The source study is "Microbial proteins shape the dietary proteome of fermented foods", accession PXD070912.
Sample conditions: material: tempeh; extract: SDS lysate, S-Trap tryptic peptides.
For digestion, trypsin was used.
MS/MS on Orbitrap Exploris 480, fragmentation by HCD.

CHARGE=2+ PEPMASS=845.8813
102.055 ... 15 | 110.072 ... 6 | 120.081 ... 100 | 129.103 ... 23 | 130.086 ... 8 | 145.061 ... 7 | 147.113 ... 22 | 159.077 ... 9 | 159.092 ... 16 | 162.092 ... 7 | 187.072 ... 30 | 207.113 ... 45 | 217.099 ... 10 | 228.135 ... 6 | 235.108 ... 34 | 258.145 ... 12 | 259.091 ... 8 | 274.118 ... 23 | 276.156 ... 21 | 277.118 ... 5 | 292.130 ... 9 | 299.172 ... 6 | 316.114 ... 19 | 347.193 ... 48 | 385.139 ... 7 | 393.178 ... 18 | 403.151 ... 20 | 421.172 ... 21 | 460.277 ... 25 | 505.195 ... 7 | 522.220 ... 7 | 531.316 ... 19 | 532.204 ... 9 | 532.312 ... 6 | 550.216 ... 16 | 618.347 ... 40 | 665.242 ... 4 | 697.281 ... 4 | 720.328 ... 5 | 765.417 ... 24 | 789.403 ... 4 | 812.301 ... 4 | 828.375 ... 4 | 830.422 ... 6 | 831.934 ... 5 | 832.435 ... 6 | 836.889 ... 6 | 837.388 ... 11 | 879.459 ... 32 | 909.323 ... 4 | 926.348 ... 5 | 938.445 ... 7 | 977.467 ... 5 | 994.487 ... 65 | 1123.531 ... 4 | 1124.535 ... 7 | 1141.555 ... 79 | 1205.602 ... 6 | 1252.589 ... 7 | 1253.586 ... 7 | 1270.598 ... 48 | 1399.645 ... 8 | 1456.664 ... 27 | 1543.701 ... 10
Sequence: FSGEEFDNFSALAEK 0.99
PTMs: none | Calculated mass: 1689.7522 Da | Precursor mass error: -2.5 ppm | Cleavages seen: 14 of 14 | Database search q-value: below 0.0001 | Neutral mass: 1689.748 Da | Order not fixed by the main ion series: none
Peak labels: y1 147.113, y2 276.156, y3 347.193, y4 460.277, y5 531.316, y6 618.347, y7 765.417, y8 879.459, y9 994.487, y10 1141.555, y11 1270.598, y12 1399.645, y13 1456.664, y14 1543.701, b2 235.108, b3 292.130, b4 421.172, b5 550.216, b6 697.281, b8 926.348, y1-H2O 129.103, y1-NH3 130.086, y2-H2O 258.145, y9-NH3 977.467, y10-NH3 1124.535, y11-H2O 1252.589, y13-NH3(2+) 720.328, b2-H2O 217.099, b3-H2O 274.118, b5-H2O 532.204, b8-NH3 909.323, a2 207.113, a4 393.178, a5 522.220, internal SG 145.061, internal SA 159.077, internal GE 187.072, internal EE 259.091, internal EF 277.118, internal GEE 316.114, Imm-E 102.055, Imm-F 120.081, y11-H2O isotope 1253.586